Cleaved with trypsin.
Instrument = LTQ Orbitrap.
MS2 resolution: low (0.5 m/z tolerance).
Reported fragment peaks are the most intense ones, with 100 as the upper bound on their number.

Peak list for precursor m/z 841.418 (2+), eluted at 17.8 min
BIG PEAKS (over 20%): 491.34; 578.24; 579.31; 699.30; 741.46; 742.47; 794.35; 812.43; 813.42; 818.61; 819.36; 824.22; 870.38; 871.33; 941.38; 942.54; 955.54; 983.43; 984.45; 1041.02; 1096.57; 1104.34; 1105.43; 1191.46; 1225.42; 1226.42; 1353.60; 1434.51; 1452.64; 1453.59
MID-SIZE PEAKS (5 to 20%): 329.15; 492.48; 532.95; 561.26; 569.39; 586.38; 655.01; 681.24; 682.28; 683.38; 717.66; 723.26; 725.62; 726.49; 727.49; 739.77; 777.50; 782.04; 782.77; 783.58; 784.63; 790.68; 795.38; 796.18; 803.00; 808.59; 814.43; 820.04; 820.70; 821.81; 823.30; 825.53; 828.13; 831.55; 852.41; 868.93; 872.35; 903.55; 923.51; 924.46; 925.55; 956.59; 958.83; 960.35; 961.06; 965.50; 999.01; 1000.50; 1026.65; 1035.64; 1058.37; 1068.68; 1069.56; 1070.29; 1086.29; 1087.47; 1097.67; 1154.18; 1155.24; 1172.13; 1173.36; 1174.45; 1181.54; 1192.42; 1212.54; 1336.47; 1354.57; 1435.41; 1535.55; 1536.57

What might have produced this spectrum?
TQVQELLEYSNETK (prob. 99%)

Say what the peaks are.
329.15: b3; 491.34: y4; 492.48: y4 isotope; 561.26: y5-NH3; 578.24: y5; 579.31: y5 isotope; 586.38: b5; 681.24: b6-H2O; 699.30: b6; 723.26: y6-H2O; 741.46: y6; 742.47: y6 isotope; 794.35: b7-H2O; 812.43: b7; 813.42: b7 isotope; 870.38: y7; 871.33: y7 isotope; 923.51: b8-H2O; 924.46: b8-NH3; 925.55: b8-NH3 isotope; 941.38: b8; 942.54: b8 isotope; 965.50: y8-H2O; 983.43: y8; 984.45: y8 isotope; 1096.57: y9; 1097.67: y9 isotope; 1191.46: b10; 1192.42: b10 isotope; 1225.42: y10; 1226.42: y10 isotope; 1353.60: y11; 1354.57: y11 isotope; 1434.51: b12; 1435.41: b12 isotope; 1452.64: y12; 1453.59: y12 isotope; 1535.55: b13; 1536.57: b13 isotope

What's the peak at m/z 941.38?
m/z 941.38 is b8: the first 8 residues (TQVQELLE), charge 1+.

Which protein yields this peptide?
Ribosomal protein (LEL_08184, A0A168F3A3, Akanthomyces lecanii), residues 11 to 24.

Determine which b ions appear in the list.
b3, b5, b6, b7, b8, b10, b12 and b13.